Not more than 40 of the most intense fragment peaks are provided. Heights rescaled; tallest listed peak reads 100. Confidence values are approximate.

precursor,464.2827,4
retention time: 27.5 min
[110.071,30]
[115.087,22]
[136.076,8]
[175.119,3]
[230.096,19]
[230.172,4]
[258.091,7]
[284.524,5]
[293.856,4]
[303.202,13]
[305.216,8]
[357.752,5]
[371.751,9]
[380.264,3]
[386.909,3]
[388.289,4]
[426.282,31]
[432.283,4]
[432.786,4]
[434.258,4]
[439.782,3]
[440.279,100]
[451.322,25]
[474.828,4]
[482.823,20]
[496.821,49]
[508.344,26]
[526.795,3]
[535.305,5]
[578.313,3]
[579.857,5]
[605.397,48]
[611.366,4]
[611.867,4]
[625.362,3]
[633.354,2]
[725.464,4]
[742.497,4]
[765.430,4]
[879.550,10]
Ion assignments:
110.07	Imm-H
230.10	int(PC[Carbamidomethyl]-CO)
258.09	int(PC[Carbamidomethyl])
293.86	b5³⁺
303.20	y3²⁺
305.22	cleaved tag
371.75	b4²⁺
440.28	b5²⁺
451.32	y1
496.82	b6²⁺
508.34	y2
605.40	y3
625.36	b8²⁺
725.46	b4-NH3
742.50	b4
765.43	y4
879.55	b5
Call: [TMTpro]-RPIAHLPC[Carbamidomethyl]PGK[TMTpro] (very strong, 99%)
Molecular formula: C71[13C]14H142N20[15N]4O19S
Calculated monoisotopic mass: 1853.0955 Da
Explained intensity: 70%
Bond coverage: 7 of 10
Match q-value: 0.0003
Species: Homo sapiens
Precursor neutral mass: 1853.102 Da
Stretches of unproven order: R1-A4

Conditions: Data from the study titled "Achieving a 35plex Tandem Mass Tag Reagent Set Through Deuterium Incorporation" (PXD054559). Source species: Homo sapiens. Sample details: material: cells. Cleaved with trypsin. Which fragmentation method? HCD.